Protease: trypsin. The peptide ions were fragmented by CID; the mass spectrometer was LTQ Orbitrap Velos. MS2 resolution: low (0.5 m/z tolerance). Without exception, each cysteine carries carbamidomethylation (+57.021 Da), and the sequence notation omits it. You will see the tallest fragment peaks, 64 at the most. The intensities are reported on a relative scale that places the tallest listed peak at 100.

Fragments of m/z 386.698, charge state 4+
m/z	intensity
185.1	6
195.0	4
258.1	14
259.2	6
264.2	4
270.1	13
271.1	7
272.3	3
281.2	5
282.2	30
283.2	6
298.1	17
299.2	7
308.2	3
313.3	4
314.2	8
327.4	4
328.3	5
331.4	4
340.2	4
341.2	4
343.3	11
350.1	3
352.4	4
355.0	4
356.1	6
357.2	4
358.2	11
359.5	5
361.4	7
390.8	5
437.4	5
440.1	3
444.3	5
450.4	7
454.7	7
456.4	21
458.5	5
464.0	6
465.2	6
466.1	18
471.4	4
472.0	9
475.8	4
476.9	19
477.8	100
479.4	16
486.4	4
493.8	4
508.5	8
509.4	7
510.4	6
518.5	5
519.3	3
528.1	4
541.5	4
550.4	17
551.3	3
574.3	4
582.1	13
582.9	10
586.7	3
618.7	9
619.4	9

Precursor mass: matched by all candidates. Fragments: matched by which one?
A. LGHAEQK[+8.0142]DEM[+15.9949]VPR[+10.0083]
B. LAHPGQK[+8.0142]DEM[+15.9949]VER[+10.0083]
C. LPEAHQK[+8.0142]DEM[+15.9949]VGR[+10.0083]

A; LGHAEQK[+8.0142]DEM[+15.9949]VPR[+10.0083]. Matches (b and y ions) = 15 for A, 5 for B and 7 for C.

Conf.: 99%
Fragment assignments:
185.1  y1
282.2  y2
308.2  b3
477.8  y12 3+
582.1  b10 2+
618.7  y10 2+